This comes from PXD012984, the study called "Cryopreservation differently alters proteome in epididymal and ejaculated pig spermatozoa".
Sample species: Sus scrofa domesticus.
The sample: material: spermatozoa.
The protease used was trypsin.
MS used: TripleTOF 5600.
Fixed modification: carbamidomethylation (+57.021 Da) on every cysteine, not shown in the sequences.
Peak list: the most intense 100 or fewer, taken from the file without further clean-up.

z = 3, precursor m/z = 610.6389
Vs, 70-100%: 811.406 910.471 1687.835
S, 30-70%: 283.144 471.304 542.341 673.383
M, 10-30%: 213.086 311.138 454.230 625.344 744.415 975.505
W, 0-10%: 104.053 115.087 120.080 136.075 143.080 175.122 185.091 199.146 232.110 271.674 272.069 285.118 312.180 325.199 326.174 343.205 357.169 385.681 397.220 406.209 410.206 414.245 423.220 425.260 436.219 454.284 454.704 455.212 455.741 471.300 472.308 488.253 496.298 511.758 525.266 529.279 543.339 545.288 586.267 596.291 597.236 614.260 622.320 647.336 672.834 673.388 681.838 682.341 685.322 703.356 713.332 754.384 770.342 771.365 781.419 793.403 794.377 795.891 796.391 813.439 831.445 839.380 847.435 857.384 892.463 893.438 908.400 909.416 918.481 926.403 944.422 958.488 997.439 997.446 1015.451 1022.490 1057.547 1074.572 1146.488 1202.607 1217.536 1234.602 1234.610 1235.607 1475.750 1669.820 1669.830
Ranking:
#1 AAPDLQCVGSSAMAPARK 99%
Mods: only the fixed ones | Molecular formula: C75H128N24O25S2 | Theoretical neutral mass: 1828.8924 Da | Matched intensity: 44% | Backbone bonds with an ion: 13 of 17 | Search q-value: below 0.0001 | Measured neutral mass: 1828.895 Da | Stretches of unproven order: P15-K18
Identified fragments: {"104.053": "imm(M)", "115.087": "a2+", "143.080": "b2+", "271.674": "y5++", "325.199": "PAR internal", "326.174": "PDL internal", "454.230": "PDLQ internal", "454.284": "y4-NH3+", "471.304": "y4+", "472.308": "y4+ isotope", "488.253": "y10++", "529.279": "y11-NH3++", "542.341": "y5+", "543.339": "y5+ isotope", "614.260": "PDLQC internal", "672.834": "y13-H2O++", "673.383": "y6+", "681.838": "y13++", "682.341": "y13++ isotope", "713.332": "PDLQCV internal", "744.415": "y7+", "795.891": "y15++", "796.391": "y15++ isotope", "813.439": "y8-H2O+", "831.445": "y8+", "918.481": "y9+", "958.488": "y10-NH3+", "975.505": "y10+", "1057.547": "y11-NH3+", "1074.572": "y11+", "1234.602": "y12+", "1235.607": "y12+ isotope", "1475.750": "y14+", "1669.820": "y16-H2O+", "1687.835": "y16+"}